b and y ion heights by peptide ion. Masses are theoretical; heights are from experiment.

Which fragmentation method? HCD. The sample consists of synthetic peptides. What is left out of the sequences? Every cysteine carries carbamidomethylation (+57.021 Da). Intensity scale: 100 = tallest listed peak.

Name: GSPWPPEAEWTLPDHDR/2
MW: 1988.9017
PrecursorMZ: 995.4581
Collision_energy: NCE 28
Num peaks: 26
175.1190 2 y1
242.1135 3 b3
290.1459 1 y2
427.2048 6 y3
428.1928 4 b4
525.2456 3 b5
542.2318 1 y4
639.2845 9 y5
733.3389 2 y12++
751.3409 1 b7
752.3686 3 y6
781.8654 100 y13++
822.3781 1 b8
853.4163 3 y7
874.9050 1 y14++
923.4314 9 y15++
951.4207 1 b9
1039.4956 3 y8
1168.5382 2 y9
1238.5476 1 b11
1239.5753 2 y10
1351.6317 1 b12
1368.6179 1 y11
1465.6707 6 y12
1562.7234 13 y13
1563.7114 8 b14

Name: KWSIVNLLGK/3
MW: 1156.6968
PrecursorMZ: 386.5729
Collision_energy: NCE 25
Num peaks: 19
147.1128 14 y1
159.1128 2 y3++
204.1343 51 y2
215.6548 4 y4++
272.6763 3 y5++
315.1815 8 b2
317.2183 57 y3
322.2105 2 y6++
364.7081 1 b6++
402.2136 10 b3
421.2502 2 b7++
430.3024 24 y4
506.3029 2 b9++
515.2977 100 b4
544.3453 75 y5
614.3661 18 b5
643.4138 11 y6
728.4090 17 b6
841.4930 4 b7

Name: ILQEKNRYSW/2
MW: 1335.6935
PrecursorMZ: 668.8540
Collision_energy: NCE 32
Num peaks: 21
205.0972 11 y1
227.1754 28 b2
292.1292 12 y2
355.2340 13 b3
427.2194 5 y6++
441.7614 9 b7++
484.2766 4 b4
491.7407 5 y7++
523.2931 5 b8++
555.7700 34 y8++
566.8091 8 b9++
611.2936 8 y4
612.3120 70 y9++
725.3365 42 y5
853.4315 57 y6
882.5156 5 b7
982.4741 92 y7
1045.5789 6 b8
1110.5327 100 y8
1132.6110 6 b9
1223.6167 14 y9

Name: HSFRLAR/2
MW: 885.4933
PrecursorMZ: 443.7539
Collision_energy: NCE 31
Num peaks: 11
175.1190 100 y1
225.0982 28 b2
331.7085 5 y5++
356.6981 5 b6++
359.2401 11 y3
375.2245 18 y6++
528.2678 8 b4
641.3518 6 b5
662.4097 8 y5
712.3889 27 b6
749.4417 16 y6

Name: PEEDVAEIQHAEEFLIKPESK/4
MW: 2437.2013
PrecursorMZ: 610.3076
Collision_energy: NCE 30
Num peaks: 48
147.1128 26 y1
227.1026 78 b2
230.6237 2 y4++
234.1448 100 y2
294.6712 7 y5++
351.2133 9 y6++
356.1452 25 b3
363.1874 2 y3
407.7553 8 y7++
460.2402 96 y4
471.1722 33 b4
476.5891 22 y12+++
481.2895 20 y8++
519.2753 3 y13+++
545.8108 6 y9++
556.9700 15 y14+++
570.2406 25 b5
574.7646 6 b10++
588.3351 51 y5
599.9843 6 y15+++
623.6633 19 y16+++
641.2777 17 b6
645.8506 27 y11++
656.6861 18 y17+++
674.8044 14 b12++
695.0284 14 y18+++
701.4192 41 y6
714.3801 63 y12++
735.6952 24 b19+++
738.0426 32 y19+++
739.3257 60 b13++
778.4094 17 y13++
781.0568 11 y20+++
812.8599 33 b14++
814.5033 13 y7
834.9514 15 y14++
869.4020 10 b15++
883.4044 8 b8
899.4727 18 y15++
934.9913 36 y16++
961.5717 7 y8
984.5255 9 y17++
1011.4630 5 b9
1042.0389 9 y18++
1090.6143 4 y9
1106.5602 4 y19++
1219.6569 5 y10
1290.6940 6 y11

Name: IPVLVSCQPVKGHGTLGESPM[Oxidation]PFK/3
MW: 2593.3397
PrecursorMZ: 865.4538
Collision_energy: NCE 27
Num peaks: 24
147.1128 9 y1
211.1441 52 b2
310.2125 100 b3
391.2340 39 y3
423.2966 44 b4
522.3650 29 b5
609.3970 11 b6
635.3221 8 y5
722.3542 16 y6
751.3770 15 y14++
849.4376 22 y16++
897.4863 9 b8
908.4182 26 y8
980.5197 9 b19++
993.4822 8 y18++
1021.5023 14 y9
1036.9983 61 y19++
1086.5325 44 y20++
1102.5637 15 b21++
1143.0745 33 y21++
1179.5714 17 y11
1192.6086 23 y22++
1373.6519 8 y13
1697.8679 5 y16

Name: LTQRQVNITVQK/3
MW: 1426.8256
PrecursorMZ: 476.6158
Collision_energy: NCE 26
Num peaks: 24
147.1128 7 y1
215.1390 17 b2
238.1474 1 y4++
275.1714 11 y2
294.6894 3 y5++
314.1823 7 b5++
363.7165 3 b6++
374.2398 12 y3
420.7379 12 b7++
465.2744 3 y8++
475.2875 31 y4
477.2800 6 b8++
499.2987 4 b4
527.8038 3 b9++
543.3250 11 y9++
588.3715 20 y5
607.3542 84 y10++
627.3573 15 b5
657.8781 100 y11++
702.4145 26 y6
726.4257 8 b6
801.4828 2 y7
840.4686 17 b7
953.5527 1 b8

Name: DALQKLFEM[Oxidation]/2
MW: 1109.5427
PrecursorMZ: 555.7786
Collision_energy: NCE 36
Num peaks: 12
166.0532 100 y1
187.0713 79 b2
295.0958 23 y2
300.1554 27 b3
406.2046 6 y6++
442.1642 22 y3
462.7466 12 y7++
669.3930 18 b6
683.3433 49 y5
816.4614 8 b7
924.4859 14 y7
945.5040 3 b8

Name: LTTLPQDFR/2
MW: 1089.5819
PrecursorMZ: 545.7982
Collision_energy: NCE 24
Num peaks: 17
175.1190 3 y1
215.1390 33 b2
283.1401 1 y4++
316.1867 13 b3
322.1874 11 y2
331.6665 21 y5++
388.2085 4 y6++
429.2708 10 b4
437.2143 2 y3
438.7323 4 y7++
489.2562 7 y8++
565.2729 3 y4
662.3256 100 y5
769.4091 2 b7
775.4097 10 y6
876.4574 32 y7
977.5051 6 y8

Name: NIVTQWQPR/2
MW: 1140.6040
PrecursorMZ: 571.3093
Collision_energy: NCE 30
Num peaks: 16
175.1190 1 y1
228.1343 48 b2
272.1717 19 y2
327.2027 15 b3
357.6877 1 y5++
400.2303 7 y3
408.2116 2 y6++
428.2504 2 b4
457.7458 1 y7++
556.3090 1 b5
586.3096 23 y4
714.3682 18 y5
742.3882 1 b6
815.4158 76 y6
870.4468 1 b7
914.4843 100 y7